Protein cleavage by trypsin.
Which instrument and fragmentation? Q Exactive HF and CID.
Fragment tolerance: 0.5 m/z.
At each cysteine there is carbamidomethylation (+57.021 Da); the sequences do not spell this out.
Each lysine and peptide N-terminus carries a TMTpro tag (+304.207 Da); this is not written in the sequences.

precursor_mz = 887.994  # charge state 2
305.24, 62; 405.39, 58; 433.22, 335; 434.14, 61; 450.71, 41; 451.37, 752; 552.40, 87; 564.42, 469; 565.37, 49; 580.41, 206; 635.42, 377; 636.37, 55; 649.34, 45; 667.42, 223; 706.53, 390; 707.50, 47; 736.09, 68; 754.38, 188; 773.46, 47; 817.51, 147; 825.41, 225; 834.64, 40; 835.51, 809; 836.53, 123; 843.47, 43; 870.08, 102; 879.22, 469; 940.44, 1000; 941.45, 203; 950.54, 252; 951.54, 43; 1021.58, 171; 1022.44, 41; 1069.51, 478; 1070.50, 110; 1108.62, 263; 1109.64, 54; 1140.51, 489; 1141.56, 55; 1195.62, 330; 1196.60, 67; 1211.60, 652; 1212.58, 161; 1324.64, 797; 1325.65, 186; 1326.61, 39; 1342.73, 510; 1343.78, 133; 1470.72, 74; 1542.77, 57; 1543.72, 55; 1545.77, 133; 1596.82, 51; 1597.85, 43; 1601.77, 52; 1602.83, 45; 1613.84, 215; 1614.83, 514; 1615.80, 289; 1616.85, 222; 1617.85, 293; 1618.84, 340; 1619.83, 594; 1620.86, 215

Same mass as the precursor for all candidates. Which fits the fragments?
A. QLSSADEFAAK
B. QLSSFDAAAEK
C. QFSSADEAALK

C

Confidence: 99%
Fragment matches:
| m/z | ion |
|---|---|
| 940.44 | b6 |
| 835.51 | y5 |
| 1324.64 | b10 |
| 451.37 | y1 |
| 1211.60 | b9 |
| 1342.73 | y10 |
| 1140.51 | b8 |
| 1069.51 | b7 |
| 564.42 | y2 |
| 879.22 | parent-H2O(2+) |
| 706.53 | y4 |
| 635.42 | y3 |
| 433.22 | b1 |
| 1195.62 | y9 |
| 1108.62 | y8 |
| 950.54 | y6 |
| 825.41 | b5 |
| 667.42 | b3 |
| 580.41 | b2 |
| 941.45 | b6 13C |
| 754.38 | b4 |
| 1021.58 | y7 |
| 1212.58 | b9 13C |
| 817.51 | y5-H2O |
| 1343.78 | y10 13C |
| 836.53 | y5 13C |
| 1070.50 | b7 13C |
| 552.40 | a2 |
| 1196.60 | y9 13C |
| 434.14 | b1 13C |
| 405.39 | a1 |
| 636.37 | y3 13C |
| 1141.56 | b8 13C |
| 1109.64 | y8 13C |
| 565.37 | y2 13C |
| 707.50 | y4 13C |
| 649.34 | b3-H2O |
| 951.54 | y6 13C |
| 1022.44 | y7 13C |